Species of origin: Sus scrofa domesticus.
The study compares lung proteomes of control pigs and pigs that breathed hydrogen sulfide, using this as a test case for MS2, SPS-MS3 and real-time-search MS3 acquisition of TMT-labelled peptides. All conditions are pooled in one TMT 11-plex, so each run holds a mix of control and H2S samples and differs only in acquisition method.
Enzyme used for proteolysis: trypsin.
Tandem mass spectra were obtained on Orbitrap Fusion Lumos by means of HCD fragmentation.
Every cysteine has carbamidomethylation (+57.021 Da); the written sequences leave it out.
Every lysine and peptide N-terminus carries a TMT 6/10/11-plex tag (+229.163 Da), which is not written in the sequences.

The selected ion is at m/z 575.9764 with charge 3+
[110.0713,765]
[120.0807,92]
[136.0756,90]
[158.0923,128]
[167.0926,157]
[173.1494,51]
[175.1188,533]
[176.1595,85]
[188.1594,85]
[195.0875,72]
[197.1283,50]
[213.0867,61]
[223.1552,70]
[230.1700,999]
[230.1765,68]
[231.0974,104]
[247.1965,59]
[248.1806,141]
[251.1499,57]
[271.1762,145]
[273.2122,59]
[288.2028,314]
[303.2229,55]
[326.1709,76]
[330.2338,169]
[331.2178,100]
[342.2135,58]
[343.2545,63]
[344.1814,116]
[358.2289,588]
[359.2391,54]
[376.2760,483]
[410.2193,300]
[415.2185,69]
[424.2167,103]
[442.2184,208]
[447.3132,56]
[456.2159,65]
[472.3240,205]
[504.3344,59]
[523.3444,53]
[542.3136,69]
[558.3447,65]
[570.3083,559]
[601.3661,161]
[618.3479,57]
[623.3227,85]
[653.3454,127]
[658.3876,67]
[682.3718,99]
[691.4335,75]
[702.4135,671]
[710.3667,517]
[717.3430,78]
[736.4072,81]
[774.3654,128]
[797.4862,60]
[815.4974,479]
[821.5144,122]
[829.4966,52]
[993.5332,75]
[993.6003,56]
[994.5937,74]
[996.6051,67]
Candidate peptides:
- QPDM(+15.99)GHLTELALR: firm
Mods: oxidation on M4
Elemental formula: C71[13C]4H125N20[15N]O23S
Precursor mass error: -0.5 ppm
Bonds covered: 11 of 12
Precursor neutral mass: 1724.907 Da
Order not fixed by the main ion series: P2-D3
Fragment annotation: 110.0713 Imm-H | 158.0923 y1-NH3 | 167.0926 int(GH-CO) | 175.1188 y1 | 195.0875 int(GH) | 213.0867 int(PD) | 223.1552 int(HL-CO) | 230.1700 cleaved tag | 231.0974 int(TE) | 251.1499 int(HL) | 271.1762 y2-NH3 | 288.2028 y2 | 326.1709 int(LTE-H2O) | 330.2338 a1 | 342.2135 y3-NH3 | 344.1814 int(LTE) | 358.2289 b1 | 359.2391 y3 | 415.2185 int(TELA) | 456.2159 b6++ | 472.3240 y4 | 542.3136 a3 | 570.3083 b3 | 601.3661 y5 | 653.3454 b4-CH4SO | 702.4135 y6 | 710.3667 b5-CH4SO | 717.3430 b4 | 774.3654 b5 | 797.4862 y7-H2O | 815.4974 y7